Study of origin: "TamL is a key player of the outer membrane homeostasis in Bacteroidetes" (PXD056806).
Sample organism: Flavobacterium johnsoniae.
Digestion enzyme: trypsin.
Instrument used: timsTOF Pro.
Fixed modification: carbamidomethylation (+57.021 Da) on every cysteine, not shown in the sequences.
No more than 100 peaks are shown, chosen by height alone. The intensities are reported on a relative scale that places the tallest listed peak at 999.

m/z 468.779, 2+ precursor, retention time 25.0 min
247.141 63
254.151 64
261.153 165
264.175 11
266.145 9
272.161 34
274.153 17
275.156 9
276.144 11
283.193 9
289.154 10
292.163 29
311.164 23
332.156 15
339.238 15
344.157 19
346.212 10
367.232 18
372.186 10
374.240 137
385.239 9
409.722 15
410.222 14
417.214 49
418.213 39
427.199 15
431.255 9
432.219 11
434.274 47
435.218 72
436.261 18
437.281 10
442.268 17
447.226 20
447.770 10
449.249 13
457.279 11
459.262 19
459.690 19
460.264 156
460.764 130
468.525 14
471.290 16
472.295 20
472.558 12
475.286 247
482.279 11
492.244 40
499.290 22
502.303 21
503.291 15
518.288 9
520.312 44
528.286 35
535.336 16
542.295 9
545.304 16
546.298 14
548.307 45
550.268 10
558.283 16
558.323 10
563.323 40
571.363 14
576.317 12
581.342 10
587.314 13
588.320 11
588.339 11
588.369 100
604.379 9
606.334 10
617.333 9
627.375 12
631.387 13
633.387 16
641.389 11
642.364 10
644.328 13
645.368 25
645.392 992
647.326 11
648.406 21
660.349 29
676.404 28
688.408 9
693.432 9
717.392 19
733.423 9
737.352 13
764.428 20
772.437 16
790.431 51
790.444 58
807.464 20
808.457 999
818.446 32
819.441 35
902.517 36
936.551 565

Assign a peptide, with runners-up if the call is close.
KYGITLGGK
Certainty: very high

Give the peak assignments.
- int GIT-H2O, 254.15
- y(3), 261.15
- a(2), 264.18
- int GIT, 272.16
- b(2)-H2O, 274.15
- b(2), 292.16
- b(3)-NH3, 332.16
- y(4), 374.24
- y(5)-H2O, 457.28
- p-NH3²⁺, 460.26
- p-NH3²⁺ isotope, 460.76
- y(5), 475.29
- b(5)-H2O, 545.30
- b(5)-NH3, 546.30
- b(5), 563.32
- y(6), 588.37
- y(7)-H2O, 627.38
- y(7), 645.39
- a(6), 648.41
- b(6), 676.40
- b(7), 733.42
- b(8)-H2O, 772.44
- b(8), 790.44
- y(8), 808.46
- p, 936.55

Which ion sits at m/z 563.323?
It is b(5) at m/z 563.323: the first 5 residues (KYGIT), charge 1+.

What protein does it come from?
TonB-linked outer membrane protein, SusC/RagA family (SAMN05444388_102376, A0A1M5J463), residues 928 to 936 (not unique: other genes encoding it, 1).

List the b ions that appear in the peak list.
b2, b5, b6, b7 and b8.